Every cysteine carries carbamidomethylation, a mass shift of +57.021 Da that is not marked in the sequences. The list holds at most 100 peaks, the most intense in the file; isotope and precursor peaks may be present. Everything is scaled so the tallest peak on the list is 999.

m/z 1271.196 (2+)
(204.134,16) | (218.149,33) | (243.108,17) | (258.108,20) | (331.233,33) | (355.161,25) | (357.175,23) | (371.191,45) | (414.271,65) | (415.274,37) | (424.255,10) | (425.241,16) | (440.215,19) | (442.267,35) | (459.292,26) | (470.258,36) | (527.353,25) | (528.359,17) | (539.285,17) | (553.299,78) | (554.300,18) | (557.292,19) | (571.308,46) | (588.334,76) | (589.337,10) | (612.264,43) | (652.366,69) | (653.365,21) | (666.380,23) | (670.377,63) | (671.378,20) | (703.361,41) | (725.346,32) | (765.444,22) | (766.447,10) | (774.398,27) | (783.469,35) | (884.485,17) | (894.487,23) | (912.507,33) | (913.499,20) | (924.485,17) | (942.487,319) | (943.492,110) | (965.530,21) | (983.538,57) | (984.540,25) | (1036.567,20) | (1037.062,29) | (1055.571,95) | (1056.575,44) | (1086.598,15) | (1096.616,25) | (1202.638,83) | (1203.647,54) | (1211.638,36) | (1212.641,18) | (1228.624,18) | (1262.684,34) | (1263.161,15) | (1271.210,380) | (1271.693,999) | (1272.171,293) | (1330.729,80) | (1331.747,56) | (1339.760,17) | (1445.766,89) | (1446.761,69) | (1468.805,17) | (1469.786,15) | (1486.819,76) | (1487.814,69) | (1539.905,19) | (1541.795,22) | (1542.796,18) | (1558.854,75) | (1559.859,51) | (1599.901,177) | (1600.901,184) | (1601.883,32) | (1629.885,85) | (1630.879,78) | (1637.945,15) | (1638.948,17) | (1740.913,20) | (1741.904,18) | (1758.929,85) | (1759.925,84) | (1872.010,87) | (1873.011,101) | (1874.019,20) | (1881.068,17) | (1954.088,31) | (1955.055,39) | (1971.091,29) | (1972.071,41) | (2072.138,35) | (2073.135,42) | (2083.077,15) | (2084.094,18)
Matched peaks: 218.15 = y(2) +AK | 331.23 = y(3) +I | 459.29 = y(4) +Q | 588.33 = y(5) +E | 703.36 = y(6) +D | 774.40 = y(7) +A | 942.49 = y(9) +PA | 1055.57 = y(10) +L | 1202.64 = y(11) +F | 1330.73 = y(12) +K | 1445.77 = y(13) +D | 1558.85 = y(14) +L | 1629.89 = y(15) +A | 1758.93 = y(16) +E | 1872.01 = y(17) +L | 1971.09 = y(18) +V | 2072.14 = y(19) +T | 1036.57 = y(19) 2+ | 371.19 = b(4) | 470.26 = b(5) +V | 571.31 = b(6) +T | 670.38 = b(7) +V | 783.47 = b(8) +L | 912.51 = b(9) +E | 983.54 = b(10) +A | 1096.62 = b(11) +L | 1211.64 = b(12) +D | 1339.76 = b(13) +K | 1486.82 = b(14) +F | 1599.90 = b(15) +L | 884.49 = b(17) 2+ +PA | 2083.08 = b(20) +ADE | 442.27 = y(4)-NH3 | 924.49 = y(9)-H2O | 1541.80 = y(14)-NH3 | 1740.91 = y(16)-H2O | 553.30 = b(6)-H2O | 652.37 = b(7)-H2O | 765.44 = b(8)-H2O | 894.49 = b(9)-H2O | 965.53 = b(10)-H2O | 1468.81 = b(14)-H2O | 1469.79 = b(14)-NH3 | 1262.68 = precursor-NH3 2+ | 258.11 = int EQ | 355.16 = int PAAD | 357.18 = int GAEV | 612.26 = int PAADEQ | 554.30 = b(6)-H2O 13C | 589.34 = y(5) 13C | 653.37 = b(7)-H2O 13C | 671.38 = b(7) 13C | 766.45 = b(8)-H2O 13C | 943.49 = y(9) 13C | 984.54 = b(10) 13C | 1037.06 = y(19) 2+ 13C | 1056.58 = y(10) 13C | 1203.65 = y(11) 13C | 1212.64 = b(12) 13C | 1446.76 = y(13) 13C | 1487.81 = b(14) 13C | 1542.80 = y(14)-NH3 13C | 1559.86 = y(14) 13C | 1600.90 = b(15) 13C | 1630.88 = y(15) 13C | 1741.90 = y(16)-H2O 13C | 1759.93 = y(16) 13C | 1873.01 = y(17) 13C | 1874.02 = y(17) 13C2 | 2073.14 = y(19) 13C | 2084.09 = b(20) 13C
Leading candidate: LGAEVTVLEALDKFLPAADEQIAK, confident, 99%
Calculated mass: 2540.3738 Da
Matched intensity: 61%
Cleavages seen: 18 of 23
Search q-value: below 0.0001
From protein: Dihydrolipoyl dehydrogenase (lpdG, Q9I3D1)
Position in protein: 203-226
Taxon: Pseudomonas aeruginosa
Neutral mass: 2540.377 Da
Order not fixed by the main ion series: L1-E4, P16-A17, A23-K24

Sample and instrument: The sample was sourced from Pseudomonas aeruginosa PAO1. The sample: strain: PAO1; material: cell lysate; medium: iron-starvation medium. Digest: trypsin. Note that the instrument was Q Exactive.